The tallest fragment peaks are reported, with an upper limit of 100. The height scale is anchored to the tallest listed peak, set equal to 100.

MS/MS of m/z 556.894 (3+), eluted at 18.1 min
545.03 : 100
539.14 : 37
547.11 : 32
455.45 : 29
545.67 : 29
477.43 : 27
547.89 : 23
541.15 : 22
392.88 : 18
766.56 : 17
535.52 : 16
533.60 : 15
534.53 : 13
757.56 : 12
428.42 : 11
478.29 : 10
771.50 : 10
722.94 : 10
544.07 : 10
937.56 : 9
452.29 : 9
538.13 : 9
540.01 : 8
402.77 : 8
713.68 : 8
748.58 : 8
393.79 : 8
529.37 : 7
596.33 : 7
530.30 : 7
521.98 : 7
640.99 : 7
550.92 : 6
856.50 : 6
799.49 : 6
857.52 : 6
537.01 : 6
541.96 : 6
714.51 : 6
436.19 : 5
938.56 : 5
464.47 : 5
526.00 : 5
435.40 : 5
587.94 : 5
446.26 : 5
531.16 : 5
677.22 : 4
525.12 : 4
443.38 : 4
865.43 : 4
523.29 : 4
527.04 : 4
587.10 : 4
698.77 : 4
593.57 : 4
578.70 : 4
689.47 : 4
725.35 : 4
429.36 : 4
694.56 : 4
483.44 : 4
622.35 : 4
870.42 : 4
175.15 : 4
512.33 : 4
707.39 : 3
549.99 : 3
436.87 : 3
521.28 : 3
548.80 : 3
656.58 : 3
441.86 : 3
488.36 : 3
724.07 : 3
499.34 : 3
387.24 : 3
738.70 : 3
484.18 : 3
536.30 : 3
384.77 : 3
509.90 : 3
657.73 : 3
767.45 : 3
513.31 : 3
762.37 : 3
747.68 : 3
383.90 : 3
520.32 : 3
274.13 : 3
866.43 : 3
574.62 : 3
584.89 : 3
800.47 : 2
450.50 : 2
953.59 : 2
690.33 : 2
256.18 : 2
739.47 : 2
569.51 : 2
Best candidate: HSGPNSADSANDGFVR + a calcium ion in place of two protons (+37.947 Da) (site open) (0.90)
From protein: Heterogeneous nuclear ribonucleoprotein F (Hnrnpf, Q794E4)
Protein positions: 99-114
Peak annotations: 175.15: y1 | 274.13: y2 | 539.14: b11^2+ | 545.03: y10^2+ | 707.39: y6 | 722.94: y14^2+ | 766.56: y15^2+ | 865.43: y8 | 866.43: y8 iso1

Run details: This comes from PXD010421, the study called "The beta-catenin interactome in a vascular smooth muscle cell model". The sample under study is from Rattus norvegicus. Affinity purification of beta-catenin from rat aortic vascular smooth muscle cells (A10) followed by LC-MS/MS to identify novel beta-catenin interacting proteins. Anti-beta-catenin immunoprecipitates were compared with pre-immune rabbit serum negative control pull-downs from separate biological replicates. The protease used was trypsin. MS/MS on LTQ Orbitrap Elite, fragmentation by CID. Fragment masses are of low resolution, good to about 0.5 m/z.